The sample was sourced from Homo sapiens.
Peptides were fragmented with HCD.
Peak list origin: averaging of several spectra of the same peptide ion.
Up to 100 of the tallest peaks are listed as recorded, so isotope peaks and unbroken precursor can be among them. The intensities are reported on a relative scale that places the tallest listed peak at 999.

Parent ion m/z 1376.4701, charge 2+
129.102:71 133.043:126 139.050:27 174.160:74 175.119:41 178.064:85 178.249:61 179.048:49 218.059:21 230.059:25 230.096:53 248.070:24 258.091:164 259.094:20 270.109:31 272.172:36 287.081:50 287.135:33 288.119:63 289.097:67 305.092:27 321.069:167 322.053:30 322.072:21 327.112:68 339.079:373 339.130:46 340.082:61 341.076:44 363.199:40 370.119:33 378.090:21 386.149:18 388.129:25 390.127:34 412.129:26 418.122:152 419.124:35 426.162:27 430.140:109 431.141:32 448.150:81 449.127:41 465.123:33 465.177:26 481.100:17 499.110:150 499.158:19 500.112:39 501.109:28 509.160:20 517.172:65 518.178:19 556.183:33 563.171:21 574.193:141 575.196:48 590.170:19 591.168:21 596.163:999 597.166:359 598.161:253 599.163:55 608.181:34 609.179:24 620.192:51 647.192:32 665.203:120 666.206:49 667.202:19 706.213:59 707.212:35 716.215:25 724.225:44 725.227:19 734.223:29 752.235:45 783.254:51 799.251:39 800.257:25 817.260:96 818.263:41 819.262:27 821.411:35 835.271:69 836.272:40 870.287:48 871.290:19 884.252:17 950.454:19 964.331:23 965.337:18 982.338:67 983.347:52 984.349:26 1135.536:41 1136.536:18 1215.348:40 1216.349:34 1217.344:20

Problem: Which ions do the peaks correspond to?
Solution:
- 179.048: y1 +C[Carbamidomethyl]
- 339.079: y2 +C[Carbamidomethyl]
- 499.110: y3 +C[Carbamidomethyl]
- 596.163: y4 +P
- 724.225: y5 +Q
- 884.252: y6 +C[Carbamidomethyl]
- 1215.348: y10
- 288.119: b3 +[Acetyl]-TGS
- 448.150: b4 +C[Carbamidomethyl]
- 608.181: b5 +C[Carbamidomethyl]
- 665.203: b6 +G
- 752.235: b7 +S
- 321.069: y2-H2O
- 481.100: y3-H2O
- 270.109: b3-H2O
- 430.140: b4-H2O
- 590.170: b5-H2O
- 647.192: b6-H2O
- 734.223: b7-H2O
- 835.271: b8-H2O
- 982.338: b9-H2O
- 218.059: internal C[Carbamidomethyl]G
- 230.059: internal SC[Carbamidomethyl]-H2O
- 230.096: internal PC[Carbamidomethyl]-CO
- 248.070: internal SC[Carbamidomethyl]
- 258.091: internal PC[Carbamidomethyl]
- 287.081: internal GSC[Carbamidomethyl]-H2O
- 289.097: internal C[Carbamidomethyl]Q
- 305.092: internal GSC[Carbamidomethyl]
- 378.090: internal C[Carbamidomethyl]C[Carbamidomethyl]G
- 386.149: internal C[Carbamidomethyl]QP
- 418.122: internal PC[Carbamidomethyl]C[Carbamidomethyl]
- 449.127: internal C[Carbamidomethyl]C[Carbamidomethyl]Q
- 465.123: internal GSC[Carbamidomethyl]C[Carbamidomethyl]
- 133.043: imm C(cam)
- 259.094: internal PC[Carbamidomethyl] isotope
- 322.072: y2-H2O isotope
- 340.082: y2 isotope
- 419.124: internal PC[Carbamidomethyl]C[Carbamidomethyl] isotope
- 431.141: b4-H2O isotope
- 500.112: y3 isotope
- 597.166: y4 isotope
- 598.161: y4 2nd isotope
- 599.163: y4 3rd isotope
- 609.179: b5 isotope
- 666.206: b6 isotope
- 667.202: b6 2nd isotope
- 725.227: y5 isotope
- 836.272: b8-H2O isotope
- 983.347: b9-H2O isotope
- 984.349: b9-H2O 2nd isotope
- 1216.349: y10 isotope
- 1217.344: y10 2nd isotope

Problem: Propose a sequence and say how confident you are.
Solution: [Acetyl]-TGSC[Carbamidomethyl]C[Carbamidomethyl]GSTFSSLSYGGGC[Carbamidomethyl]C[Carbamidomethyl]QPC[Carbamidomethyl]C[Carbamidomethyl]C[Carbamidomethyl], 99%

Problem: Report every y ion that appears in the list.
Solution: y1, y2, y3, y4, y5, y6 and y10.